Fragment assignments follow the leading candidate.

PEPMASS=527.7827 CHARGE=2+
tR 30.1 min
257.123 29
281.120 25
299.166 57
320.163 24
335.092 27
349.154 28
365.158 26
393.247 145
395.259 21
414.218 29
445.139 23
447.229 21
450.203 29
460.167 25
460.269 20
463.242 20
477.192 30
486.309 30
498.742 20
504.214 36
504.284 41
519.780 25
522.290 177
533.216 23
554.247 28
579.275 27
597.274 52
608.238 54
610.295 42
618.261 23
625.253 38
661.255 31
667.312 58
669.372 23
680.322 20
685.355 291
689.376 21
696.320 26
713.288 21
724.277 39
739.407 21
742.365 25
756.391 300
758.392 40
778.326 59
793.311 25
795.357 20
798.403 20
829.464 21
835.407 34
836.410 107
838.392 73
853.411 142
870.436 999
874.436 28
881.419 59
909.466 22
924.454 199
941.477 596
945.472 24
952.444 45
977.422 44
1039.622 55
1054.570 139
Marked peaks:
  393.247 y(3) +FVK
  522.290 y(4) +E
  685.355 y(5) +Y
  756.391 y(6) +A
  870.436 y(7) +N
  941.477 y(8) +A
  299.166 b(3) +IAN
  504.284 y(4)-H2O
  853.411 y(7)-NH3
  924.454 y(8)-NH3
  257.123 int(ANA)
Best hit: IANAYEFVK
Estimated confidence: almost certain
Mods: none | Calculated mass: 1053.5495 Da | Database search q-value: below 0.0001

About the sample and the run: Source organism: Flavobacterium johnsoniae. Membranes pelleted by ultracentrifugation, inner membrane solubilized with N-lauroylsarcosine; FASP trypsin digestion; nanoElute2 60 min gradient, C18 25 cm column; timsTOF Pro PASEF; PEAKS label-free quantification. Cleavage enzyme: trypsin. The peptides were measured on timsTOF Pro.